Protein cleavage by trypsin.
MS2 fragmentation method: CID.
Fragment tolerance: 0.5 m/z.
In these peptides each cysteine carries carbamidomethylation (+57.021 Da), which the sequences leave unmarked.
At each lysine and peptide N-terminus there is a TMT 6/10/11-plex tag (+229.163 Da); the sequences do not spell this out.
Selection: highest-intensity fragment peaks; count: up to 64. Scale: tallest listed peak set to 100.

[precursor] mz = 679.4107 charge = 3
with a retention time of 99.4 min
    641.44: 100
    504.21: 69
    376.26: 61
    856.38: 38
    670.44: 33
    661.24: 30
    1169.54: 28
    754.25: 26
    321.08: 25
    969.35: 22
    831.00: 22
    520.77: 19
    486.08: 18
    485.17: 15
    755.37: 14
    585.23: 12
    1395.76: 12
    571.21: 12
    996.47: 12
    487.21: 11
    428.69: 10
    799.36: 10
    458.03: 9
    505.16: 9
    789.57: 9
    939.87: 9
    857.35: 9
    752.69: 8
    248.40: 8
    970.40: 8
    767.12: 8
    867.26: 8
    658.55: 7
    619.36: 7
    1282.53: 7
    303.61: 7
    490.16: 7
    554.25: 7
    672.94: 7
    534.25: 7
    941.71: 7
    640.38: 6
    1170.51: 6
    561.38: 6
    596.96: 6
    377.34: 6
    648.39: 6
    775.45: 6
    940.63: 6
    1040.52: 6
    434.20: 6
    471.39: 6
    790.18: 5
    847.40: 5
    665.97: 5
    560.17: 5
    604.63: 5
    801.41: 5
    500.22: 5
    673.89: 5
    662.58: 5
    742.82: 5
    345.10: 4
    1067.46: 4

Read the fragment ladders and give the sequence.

The precursor, m/z 679.4107 with charge state 3+, has neutral mass 2035.210 Da.

y series, read from the C-terminus, beginning at water plus a proton (19.018):
y1 376.26: +357.24 = K(+229.16)
y2 504.21: +127.95 = Q
y4 754.25: +250.04 = possibly H + L/I, or S + Y (order not shown)
y6 996.47: +242.22 = possibly E + L/I, or N + Q (order not shown)
y7 1067.46: +70.99 = A
Last y ion to whole peptide (MH+): 968.76 = a gap that this step does not resolve

Reading the b ions from the N-terminus, with a proton (1.007) as the start:
b1 345.10: +344.09 = D with the terminal +229.16
b2 458.03: +112.93 = L/I
b3 571.21: +113.18 = L/I
b4 670.44: +99.23 = V
b5 799.36: +128.92 = E
b6 856.38: +57.02 = G
b7 969.35: +112.97 = L/I
b8 1040.52: +71.17 = A
b9 1169.54: +129.02 = E
b10 1282.53: +112.99 = L/I
b11 1395.76: +113.23 = L/I
Between the last b ion and the whole peptide (MH+ - H2O): 622.45 = a gap that this step does not resolve

Between the cleavages of b 1395.76 and y 504.21, by the precursor mass: 137.25 = H

The matched peptide reads DLLVEGLAEILHQK and has a calculated mass of 2035.208 Da. The ladders do not distinguish L from I.

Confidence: very strong
Marked peaks: [(321.08, "y3^2"), (345.10, "b1"), (376.26, "y1"), (377.34, "y1 isotope"), (428.69, "b6^2"), (434.20, "y5^2"), (458.03, "b2"), (485.17, "b7^2"), (504.21, "y2"), (505.16, "y2 isotope"), (520.77, "b8^2"), (534.25, "y7^2"), (571.21, "b3"), (585.23, "b9^2"), (619.36, "y9^2"), (641.44, "y3 or b10^2"), (670.44, "b4"), (754.25, "y4"), (755.37, "y4 isotope"), (767.12, "b12^2"), (799.36, "b5"), (831.00, "b13^2"), (856.38, "b6"), (857.35, "b6 isotope"), (969.35, "b7"), (970.40, "b7 isotope"), (996.47, "y6"), (1040.52, "b8"), (1067.46, "y7"), (1169.54, "b9"), (1170.51, "b9 isotope"), (1282.53, "b10"), (1395.76, "b11")]